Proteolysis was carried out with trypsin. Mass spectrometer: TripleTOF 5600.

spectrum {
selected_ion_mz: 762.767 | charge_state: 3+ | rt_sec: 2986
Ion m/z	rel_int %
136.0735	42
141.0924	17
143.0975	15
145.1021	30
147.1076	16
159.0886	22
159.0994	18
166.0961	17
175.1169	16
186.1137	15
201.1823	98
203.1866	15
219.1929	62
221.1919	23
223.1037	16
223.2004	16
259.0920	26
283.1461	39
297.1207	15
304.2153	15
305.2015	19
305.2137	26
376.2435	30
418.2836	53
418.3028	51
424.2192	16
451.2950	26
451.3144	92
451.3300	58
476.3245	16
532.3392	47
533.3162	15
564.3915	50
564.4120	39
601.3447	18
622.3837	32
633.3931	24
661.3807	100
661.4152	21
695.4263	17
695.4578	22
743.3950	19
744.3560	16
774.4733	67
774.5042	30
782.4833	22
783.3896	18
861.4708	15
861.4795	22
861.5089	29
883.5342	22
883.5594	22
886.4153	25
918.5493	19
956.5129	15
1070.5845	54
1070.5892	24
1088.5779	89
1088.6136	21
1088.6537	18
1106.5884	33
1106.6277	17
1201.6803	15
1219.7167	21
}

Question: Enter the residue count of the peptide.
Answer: The peptide has 16 residues.

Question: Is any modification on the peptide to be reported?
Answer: Reportable modification: yes; an iTRAQ 8-plex tag on the N-terminus and an iTRAQ 8-plex tag on K16.

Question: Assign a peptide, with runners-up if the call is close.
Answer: [iTRAQ8plex]-INELSGTSLALTSMLK[iTRAQ8plex]
Reliability: confident, 99%
Also possible: nothing close

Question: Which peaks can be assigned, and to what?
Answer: intact tag = 305.2137; b1+ = 418.3028; y1+ = 451.3144; b2+ = 532.3392; y2+ = 564.4120; a3+ = 633.3931; b3+ = 661.3807; y3+ = 695.4578; b4+ = 774.4733; y4+ = 782.4833; b5+ = 861.5089; y5+ = 883.5342; b8-H2O+ = 1088.5779; b8+ = 1106.5884; b9-H2O+ = 1201.6803; b9+ = 1219.7167

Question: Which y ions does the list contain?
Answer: y1, y2, y3, y4 and y5.